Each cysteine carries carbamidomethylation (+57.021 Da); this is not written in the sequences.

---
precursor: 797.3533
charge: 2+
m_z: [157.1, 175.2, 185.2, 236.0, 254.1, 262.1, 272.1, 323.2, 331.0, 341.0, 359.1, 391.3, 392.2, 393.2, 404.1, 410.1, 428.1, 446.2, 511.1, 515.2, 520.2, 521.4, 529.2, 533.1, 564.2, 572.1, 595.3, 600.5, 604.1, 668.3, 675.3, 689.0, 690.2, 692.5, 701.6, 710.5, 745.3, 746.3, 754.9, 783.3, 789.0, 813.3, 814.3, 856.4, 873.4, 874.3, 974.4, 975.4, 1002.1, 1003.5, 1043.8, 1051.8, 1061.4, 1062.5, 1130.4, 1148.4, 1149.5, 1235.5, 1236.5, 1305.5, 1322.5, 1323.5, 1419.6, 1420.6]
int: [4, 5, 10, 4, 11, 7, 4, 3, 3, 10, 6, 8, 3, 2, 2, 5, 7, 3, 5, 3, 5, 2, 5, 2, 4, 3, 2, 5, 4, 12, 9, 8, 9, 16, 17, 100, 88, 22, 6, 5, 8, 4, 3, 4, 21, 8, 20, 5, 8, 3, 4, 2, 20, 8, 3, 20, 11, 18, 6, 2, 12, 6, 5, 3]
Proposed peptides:
- SSPSSSSTQPQEESR - 0.99
Modified residues: none
Calculated monoisotopic mass: 1592.6914 Da
Precursor error: +0.4 ppm
Bonds covered: 11 of 14
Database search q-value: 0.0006
Protein: Probable ubiquitin carboxyl-terminal hydrolase MINDY-4 (MINDY4, Q4G0A6)
Measured neutral mass: 1592.692 Da
Residues whose order the peaks leave open: P10-Q11, S14-R15
Annotation: 254.1 = b3-H2O, 262.1 = y2, 272.1 = b3, 341.0 = b4-H2O, 359.1 = b4, 391.3 = y3, 428.1 = b5-H2O, 446.2 = b5, 515.2 = b6-H2O, 520.2 = y4, 533.1 = b6, 710.5 = y13++, 745.3 = y6, 746.3 = y6 isotope, 856.4 = y7-NH3, 873.4 = y7, 874.3 = y7 isotope, 974.4 = y8, 975.4 = y8 isotope, 1061.4 = y9, 1062.5 = y9 isotope, 1130.4 = y10-H2O, 1148.4 = y10, 1149.5 = y10 isotope, 1235.5 = y11, 1236.5 = y11 isotope, 1305.5 = y12-NH3, 1322.5 = y12, 1323.5 = y12 isotope

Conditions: Biological source: Homo sapiens. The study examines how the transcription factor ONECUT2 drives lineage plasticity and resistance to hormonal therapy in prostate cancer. Proteins were proteolysed with trypsin. Instrument = Orbitrap Fusion Lumos. The fragment scans are low resolution (about ±0.5 m/z).